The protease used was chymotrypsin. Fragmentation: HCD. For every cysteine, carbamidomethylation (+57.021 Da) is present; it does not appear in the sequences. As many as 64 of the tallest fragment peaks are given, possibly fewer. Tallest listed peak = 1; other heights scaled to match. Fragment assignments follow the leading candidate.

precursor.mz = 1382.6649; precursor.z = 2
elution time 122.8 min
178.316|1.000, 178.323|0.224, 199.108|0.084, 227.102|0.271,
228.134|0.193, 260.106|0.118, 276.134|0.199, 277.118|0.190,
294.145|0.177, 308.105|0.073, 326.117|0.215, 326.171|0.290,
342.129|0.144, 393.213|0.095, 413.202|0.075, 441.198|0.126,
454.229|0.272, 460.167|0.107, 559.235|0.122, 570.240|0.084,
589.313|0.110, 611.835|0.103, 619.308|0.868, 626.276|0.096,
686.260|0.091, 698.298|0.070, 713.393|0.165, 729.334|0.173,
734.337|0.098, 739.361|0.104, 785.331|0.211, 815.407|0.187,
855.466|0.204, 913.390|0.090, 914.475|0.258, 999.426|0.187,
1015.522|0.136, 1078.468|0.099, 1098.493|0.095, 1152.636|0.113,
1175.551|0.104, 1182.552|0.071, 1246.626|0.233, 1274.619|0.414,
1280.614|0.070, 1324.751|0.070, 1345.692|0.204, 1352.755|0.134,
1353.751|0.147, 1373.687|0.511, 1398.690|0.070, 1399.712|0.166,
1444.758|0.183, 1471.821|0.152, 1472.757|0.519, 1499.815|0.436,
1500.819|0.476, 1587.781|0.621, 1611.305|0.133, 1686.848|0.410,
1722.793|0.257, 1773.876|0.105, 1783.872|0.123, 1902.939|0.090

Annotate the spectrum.
* 294.145 = y2
* 393.213 = y3
* 619.308 = y5
* 734.337 = y6
* 1078.468 = y9
* 589.313 = b5
* 815.407 = b7
* 914.475 = b8
* 1015.522 = b9
* 1175.551 = b10
* 1274.619 = b11
* 1373.687 = b12
* 1472.757 = b13
* 1587.781 = b14
* 1686.848 = b15
* 1773.876 = b16
* 276.134 = y2-H2O
* 277.118 = y2-NH3
* 1246.626 = a11
* 1345.692 = a12
* 1444.758 = a13
* 326.171 = int(PEV)
* 342.129 = int(EDP)
* 441.198 = int(DPEV)
* 454.229 = int(PEVQ)
* 460.167 = int(SQED)

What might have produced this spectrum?
MISRTPEVTCVVVDVSQEDPEVQF - 99%

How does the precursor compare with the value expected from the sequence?
Calculated m/z 1382.6620 implies an error of +2.1 ppm.

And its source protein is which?
Immunoglobulin heavy constant gamma 4 (IGHG4, P01861), residues 132 to 155.